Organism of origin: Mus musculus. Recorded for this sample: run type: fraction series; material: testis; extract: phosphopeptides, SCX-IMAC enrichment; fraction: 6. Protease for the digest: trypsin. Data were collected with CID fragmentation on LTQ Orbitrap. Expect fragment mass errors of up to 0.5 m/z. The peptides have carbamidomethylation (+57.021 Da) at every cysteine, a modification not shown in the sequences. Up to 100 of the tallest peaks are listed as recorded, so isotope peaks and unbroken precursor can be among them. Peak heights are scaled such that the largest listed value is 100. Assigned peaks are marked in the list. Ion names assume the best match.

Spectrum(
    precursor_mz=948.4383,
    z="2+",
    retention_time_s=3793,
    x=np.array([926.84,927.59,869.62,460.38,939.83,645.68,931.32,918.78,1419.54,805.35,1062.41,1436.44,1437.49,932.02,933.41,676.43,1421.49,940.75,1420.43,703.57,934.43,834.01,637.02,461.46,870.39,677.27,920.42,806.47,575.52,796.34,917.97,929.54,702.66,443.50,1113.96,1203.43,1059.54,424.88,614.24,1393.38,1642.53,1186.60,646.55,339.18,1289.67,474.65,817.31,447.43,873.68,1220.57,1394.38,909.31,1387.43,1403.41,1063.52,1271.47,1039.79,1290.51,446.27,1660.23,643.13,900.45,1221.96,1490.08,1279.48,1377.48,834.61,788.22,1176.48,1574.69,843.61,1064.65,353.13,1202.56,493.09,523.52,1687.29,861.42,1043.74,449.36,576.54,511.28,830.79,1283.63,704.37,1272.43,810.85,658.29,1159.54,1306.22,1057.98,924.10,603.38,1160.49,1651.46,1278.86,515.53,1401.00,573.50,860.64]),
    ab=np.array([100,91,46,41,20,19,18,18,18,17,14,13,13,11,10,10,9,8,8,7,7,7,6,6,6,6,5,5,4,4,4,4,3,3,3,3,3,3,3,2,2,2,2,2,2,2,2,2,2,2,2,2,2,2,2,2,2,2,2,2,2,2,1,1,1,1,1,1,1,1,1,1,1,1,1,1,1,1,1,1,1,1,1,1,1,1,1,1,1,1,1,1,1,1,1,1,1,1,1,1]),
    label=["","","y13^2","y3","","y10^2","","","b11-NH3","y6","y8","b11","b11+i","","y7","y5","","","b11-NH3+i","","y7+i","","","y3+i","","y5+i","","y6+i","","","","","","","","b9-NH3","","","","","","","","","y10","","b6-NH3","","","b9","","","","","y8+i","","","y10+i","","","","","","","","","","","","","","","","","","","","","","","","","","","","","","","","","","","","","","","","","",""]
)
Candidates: {"(+43.01)-DFWDNLEKETDWVR": "85%"}
Modifications: carbamylation on the N-terminus
Molecular formula: C85H118N22O28
Calculated mass: 1894.8486 Da
Share of listed intensity explained: 37%
Bonds covered: 7 of 13
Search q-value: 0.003
From protein: Apolipoprotein A-I (Apoa1, Q00623)
Location: 93-106